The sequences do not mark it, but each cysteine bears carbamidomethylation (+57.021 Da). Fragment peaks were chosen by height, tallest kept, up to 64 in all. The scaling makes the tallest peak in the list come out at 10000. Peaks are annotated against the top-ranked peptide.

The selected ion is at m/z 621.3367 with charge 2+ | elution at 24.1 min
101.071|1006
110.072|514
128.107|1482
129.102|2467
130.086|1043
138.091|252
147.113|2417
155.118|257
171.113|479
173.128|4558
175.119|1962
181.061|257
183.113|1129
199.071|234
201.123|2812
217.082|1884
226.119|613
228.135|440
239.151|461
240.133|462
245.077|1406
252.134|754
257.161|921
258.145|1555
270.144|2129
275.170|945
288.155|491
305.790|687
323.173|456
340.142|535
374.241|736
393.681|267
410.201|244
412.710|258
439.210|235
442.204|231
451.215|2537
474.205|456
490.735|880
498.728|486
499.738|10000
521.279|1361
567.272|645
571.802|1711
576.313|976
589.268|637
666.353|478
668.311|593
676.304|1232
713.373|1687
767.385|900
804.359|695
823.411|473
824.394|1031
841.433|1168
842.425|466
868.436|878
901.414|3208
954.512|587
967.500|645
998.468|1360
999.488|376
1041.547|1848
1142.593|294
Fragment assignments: 173.13 = a2, 201.12 = b2, 129.10 = y1-H2O, 147.11 = y1, 270.14 = b3-H2O, 1041.55 = y8, 571.80 = y9^2, 713.37 = y5, 258.15 = y2-NH3, 521.28 = y8^2, 841.43 = y6, 183.11 = b2-H2O, 130.09 = y1-NH3, 824.39 = y6-NH3, 101.07 = imm Q, 576.31 = y4, 275.17 = y2, 257.16 = y2-H2O, 868.44 = b7, 374.24 = y3, 967.50 = b8, 954.51 = y7, 340.14 = HW(+15.99) internal, 110.07 = imm H, 288.16 = b3, 666.35 = b6, 228.14 = VQ internal, 1142.59 = y9, 412.71 = y6-NH3^2, 439.21 = HW(+15.99)V internal
Proposed peptide: VTSIQHW(+15.99)VQK
How sure: 90%
Could also be: none in contention
PTMs: oxidation on W7; Molecular formula: C56H88N16O16; Calculated monoisotopic mass: 1240.6564 Da; Precursor mass error: +2.0 ppm; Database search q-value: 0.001; From protein: Haptoglobin-related protein (HPR, P00739); Neutral mass: 1240.659 Da; Residues the ladder does not order: none

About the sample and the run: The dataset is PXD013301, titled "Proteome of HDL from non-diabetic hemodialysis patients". The material is from Homo sapiens. Recorded for this sample: material: HDL from plasma; clinical group: healthy control (potential kidney donor). Digest: trypsin. The measurements were made on Q Exactive.